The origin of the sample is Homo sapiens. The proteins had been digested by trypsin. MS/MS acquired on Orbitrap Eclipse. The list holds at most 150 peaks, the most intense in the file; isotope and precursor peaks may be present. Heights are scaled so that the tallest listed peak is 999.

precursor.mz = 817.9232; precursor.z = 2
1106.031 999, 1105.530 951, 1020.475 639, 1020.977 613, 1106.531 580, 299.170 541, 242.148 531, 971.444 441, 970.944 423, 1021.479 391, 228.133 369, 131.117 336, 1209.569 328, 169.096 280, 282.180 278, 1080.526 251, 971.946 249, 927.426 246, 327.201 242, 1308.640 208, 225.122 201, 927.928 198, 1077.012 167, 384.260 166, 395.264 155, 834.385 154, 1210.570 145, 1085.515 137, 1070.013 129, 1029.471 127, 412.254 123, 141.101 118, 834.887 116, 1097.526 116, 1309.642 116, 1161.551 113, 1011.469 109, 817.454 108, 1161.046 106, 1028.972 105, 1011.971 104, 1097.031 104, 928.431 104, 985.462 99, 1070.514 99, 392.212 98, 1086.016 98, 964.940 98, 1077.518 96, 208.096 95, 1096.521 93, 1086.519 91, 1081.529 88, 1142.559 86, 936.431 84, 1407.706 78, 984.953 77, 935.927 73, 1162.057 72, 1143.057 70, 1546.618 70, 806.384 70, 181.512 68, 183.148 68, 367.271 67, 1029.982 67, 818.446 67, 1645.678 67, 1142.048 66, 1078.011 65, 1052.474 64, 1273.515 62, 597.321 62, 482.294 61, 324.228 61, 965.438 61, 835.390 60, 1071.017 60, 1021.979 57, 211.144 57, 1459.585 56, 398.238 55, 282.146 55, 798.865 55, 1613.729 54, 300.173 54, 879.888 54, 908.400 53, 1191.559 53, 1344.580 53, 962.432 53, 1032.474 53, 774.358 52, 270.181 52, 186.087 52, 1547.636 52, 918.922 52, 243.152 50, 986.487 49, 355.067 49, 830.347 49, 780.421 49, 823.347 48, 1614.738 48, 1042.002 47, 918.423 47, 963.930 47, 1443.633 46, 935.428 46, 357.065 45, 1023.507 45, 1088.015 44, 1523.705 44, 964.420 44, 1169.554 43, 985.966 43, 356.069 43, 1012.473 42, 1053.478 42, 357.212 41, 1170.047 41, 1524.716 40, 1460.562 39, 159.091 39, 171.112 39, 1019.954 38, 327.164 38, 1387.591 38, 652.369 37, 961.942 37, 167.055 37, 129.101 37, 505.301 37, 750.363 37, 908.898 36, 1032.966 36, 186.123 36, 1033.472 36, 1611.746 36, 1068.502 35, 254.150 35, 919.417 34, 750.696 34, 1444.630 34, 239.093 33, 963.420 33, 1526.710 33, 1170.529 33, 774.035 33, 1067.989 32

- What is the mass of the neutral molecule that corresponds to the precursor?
  1633.832 Da [(m/z − 1.00728) × 2].

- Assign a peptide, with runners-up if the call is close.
  INVVEGNEQFISASK (almost certain)

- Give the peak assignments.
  {"228.133": "b2", "1209.569": "y11", "1080.526": "y10", "327.201": "b3", "1308.640": "y12", "1210.570": "y11 iso1", "1309.642": "y12 iso1", "392.212": "y4", "1081.529": "y10 iso1", "1407.706": "y13", "1191.559": "y11-H2O", "780.421": "y7", "1023.507": "y9", "652.369": "y6", "129.101": "y1-H2O", "505.301": "y5"}

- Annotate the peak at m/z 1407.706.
  The signal at m/z 1407.706 corresponds to y13, namely the last 13 residues (VVEGNEQFISASK), charge 1+.

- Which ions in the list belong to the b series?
  b2 and b3.

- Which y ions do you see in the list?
  y4, y5, y6, y7, y9, y10, y11, y12 and y13.

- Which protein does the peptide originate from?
  Serine protease 1 (PRSS1, P00760, Bos taurus), residues 78 to 92.